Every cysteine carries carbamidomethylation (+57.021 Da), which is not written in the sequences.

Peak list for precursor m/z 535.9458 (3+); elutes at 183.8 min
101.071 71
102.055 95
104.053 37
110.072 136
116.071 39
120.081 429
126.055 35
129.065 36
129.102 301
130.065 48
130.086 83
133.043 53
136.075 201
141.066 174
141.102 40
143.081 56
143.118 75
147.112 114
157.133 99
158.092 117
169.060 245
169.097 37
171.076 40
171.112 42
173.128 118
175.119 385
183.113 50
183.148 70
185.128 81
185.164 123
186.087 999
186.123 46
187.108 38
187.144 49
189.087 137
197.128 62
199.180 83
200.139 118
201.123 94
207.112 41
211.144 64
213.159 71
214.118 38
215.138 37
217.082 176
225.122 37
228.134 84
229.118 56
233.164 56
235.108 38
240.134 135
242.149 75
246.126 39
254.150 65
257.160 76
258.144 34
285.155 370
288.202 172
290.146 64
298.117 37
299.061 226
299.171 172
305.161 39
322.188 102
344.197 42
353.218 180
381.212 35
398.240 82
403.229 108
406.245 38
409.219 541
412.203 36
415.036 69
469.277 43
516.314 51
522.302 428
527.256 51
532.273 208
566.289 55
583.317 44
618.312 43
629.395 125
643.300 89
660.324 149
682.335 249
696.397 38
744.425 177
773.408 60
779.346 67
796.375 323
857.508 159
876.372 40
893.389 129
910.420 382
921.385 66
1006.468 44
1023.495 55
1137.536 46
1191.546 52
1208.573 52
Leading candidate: ANVIANINNCLSFR
Certainty: secure
Competing matches: none
Modified residues: only the fixed ones | Share of listed intensity explained: 57% | Bond coverage: 12 of 13 | Measured neutral mass: 1604.816 Da
Fragment annotation: 186.087 b2, 409.219 y3, 120.081 Imm-F, 522.302 y4, 175.119 y1, 910.420 y7, 285.155 b3, 796.375 y6, 682.335 y5, 169.060 b2-17, 299.171 int(IAN), 893.389 y7-17, 185.164 int(VI-28), 173.128 int(LS-28), 200.139 int(NI-28), 158.092 a2, 322.188 y2, 157.133 int(IA-28), 201.123 int(LS), 228.134 int(NI), 398.240 b4, 185.128 int(IA), 257.160 a3, 213.159 int(VI), 779.346 y6-17, 566.289 b6-17, 1023.495 y8, 133.043 Imm-C(cam), 1191.546 y10-17, 1208.573 y10, 183.113 int(LS-18), 1137.536 y9, 186.123 int(NV-28), 583.317 b6, 1006.468 y8-17, 469.277 b5, 207.112 int(SF-28), 305.161 y2-17, 235.108 int(SF), 214.118 int(NV), 696.397 b7, 381.212 b4-17

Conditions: Sample from Homo sapiens. Experimental condition: material: cell line; strain: OVCA433. Digestion of the proteins employed trypsin. The peptide ions were fragmented by HCD.